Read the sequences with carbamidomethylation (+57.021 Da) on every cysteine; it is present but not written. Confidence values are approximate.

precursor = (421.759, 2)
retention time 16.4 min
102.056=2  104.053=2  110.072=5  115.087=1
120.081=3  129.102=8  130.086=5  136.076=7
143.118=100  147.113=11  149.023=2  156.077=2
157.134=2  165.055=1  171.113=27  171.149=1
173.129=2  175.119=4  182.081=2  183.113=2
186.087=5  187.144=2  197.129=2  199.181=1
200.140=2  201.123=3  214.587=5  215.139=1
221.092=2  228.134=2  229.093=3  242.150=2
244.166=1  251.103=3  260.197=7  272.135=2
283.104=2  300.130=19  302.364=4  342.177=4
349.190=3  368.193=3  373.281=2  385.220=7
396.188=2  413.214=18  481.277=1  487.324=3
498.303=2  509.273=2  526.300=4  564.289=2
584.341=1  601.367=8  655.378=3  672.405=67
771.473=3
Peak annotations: 143.118: a2; 672.405: y6; 171.113: b2; 300.130: ANN internal; 413.214: ANNI internal; 147.113: y1; 601.367: y5; 129.102: y1-18; 260.197: y2; 130.086: y1-17; 186.087: AN internal; 342.177: NNI internal; 487.324: y4; 771.473: y7; 229.093: NN internal; 655.378: y6-17; 242.150: b3; 373.281: y3; 200.140: NI-28 internal; 228.134: NI internal; 244.166: y4^2+; 584.341: y5-17
Top candidate: AVANNIIK, 0.99
Modifications: none | Formula: C37H67N11O11 | Matched intensity: 77% | Bond coverage: 7 of 7 | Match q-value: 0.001 | Protein: Shikimate kinase (aroK, Q5ZX01) | Protein positions: 162-169 | Species: Legionella pneumophila | Stretches of unproven order: none

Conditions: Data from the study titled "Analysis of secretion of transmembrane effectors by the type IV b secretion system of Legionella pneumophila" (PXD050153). The biological material was derived from Legionella pneumophila. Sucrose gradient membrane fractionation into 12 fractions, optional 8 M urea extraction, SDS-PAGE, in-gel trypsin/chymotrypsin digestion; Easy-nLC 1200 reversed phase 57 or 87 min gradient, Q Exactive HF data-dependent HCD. The digest was prepared with trypsin. Fragmented by HCD.